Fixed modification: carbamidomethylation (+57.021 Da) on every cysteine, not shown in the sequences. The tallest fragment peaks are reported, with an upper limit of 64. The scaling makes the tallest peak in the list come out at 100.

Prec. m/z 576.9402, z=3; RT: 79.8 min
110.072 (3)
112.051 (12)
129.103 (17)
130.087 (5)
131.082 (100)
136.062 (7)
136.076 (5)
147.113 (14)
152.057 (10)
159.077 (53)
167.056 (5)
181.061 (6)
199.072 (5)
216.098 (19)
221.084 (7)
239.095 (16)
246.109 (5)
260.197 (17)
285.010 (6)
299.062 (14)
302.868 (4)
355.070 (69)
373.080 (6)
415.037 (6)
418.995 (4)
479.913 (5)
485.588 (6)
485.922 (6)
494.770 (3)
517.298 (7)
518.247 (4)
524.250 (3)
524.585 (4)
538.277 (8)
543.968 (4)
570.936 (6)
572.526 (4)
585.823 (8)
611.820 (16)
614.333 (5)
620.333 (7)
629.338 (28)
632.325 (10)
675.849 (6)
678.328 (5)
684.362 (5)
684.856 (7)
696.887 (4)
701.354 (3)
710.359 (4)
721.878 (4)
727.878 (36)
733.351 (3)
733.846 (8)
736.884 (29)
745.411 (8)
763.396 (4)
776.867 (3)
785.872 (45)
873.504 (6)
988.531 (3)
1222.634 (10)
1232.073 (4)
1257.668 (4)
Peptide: SASQSS[Phospho]LDKLDQELK, probable or SASQS[Phospho]SLDKLDQELK, unlikely
The peaks do not settle the modification site.
Mods: phosphorylation on S6
Theoretical neutral mass: 1727.7979 Da
Mass error: +0.5 ppm
Bond coverage: 10 of 14
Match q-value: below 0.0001
Source protein: C-Jun-amino-terminal kinase-interacting protein 4 (SPAG9, O60271)
Species: Homo sapiens
Fragment ions for the first candidate:
| m/z | ion |
|---|---|
| 131.082 | a(2) |
| 159.077 | b(2) |
| 785.872 | y(13)^2 |
| 736.884 | y(13)-H3PO4^2 |
| 629.338 | y(11)-H3PO4^2 |
| 216.098 | int(SQ) |
| 260.197 | y(2) |
| 129.103 | y(1)-H2O |
| 147.113 | y(1) |
| 632.325 | y(5) |
| 745.411 | y(6) |
| 585.823 | y(10)-H3PO4^2 |
| 733.846 | y(12)-NH3^2 |
| 517.298 | y(4) |
| 873.504 | y(7) |
| 570.936 | precursor-H2O^3 |
| 130.087 | y(1)-NH3 |
| 246.109 | b(3) |
| 678.328 | y(11)^2 |
| 1257.668 | y(11)-H3PO4 |
| 524.585 | y(13)^3 M+1 |
| 733.351 | y(12)-H2O^2 |
| 524.250 | y(13)^3 |
| 776.867 | y(13)-H2O^2 |
| 988.531 | y(8) |
| 494.770 | y(8)^2 |

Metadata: The sample was sourced from Homo sapiens. The sample: material: brain tissue, entorhinal cortex; clinical group: Alzheimer's disease (Braak stage III-IV); extract: Fe(III)-IMAC phosphopeptide enrichment. The protease used was trypsin. The instrument in this experiment was Q Exactive HF; ions were fragmented by HCD.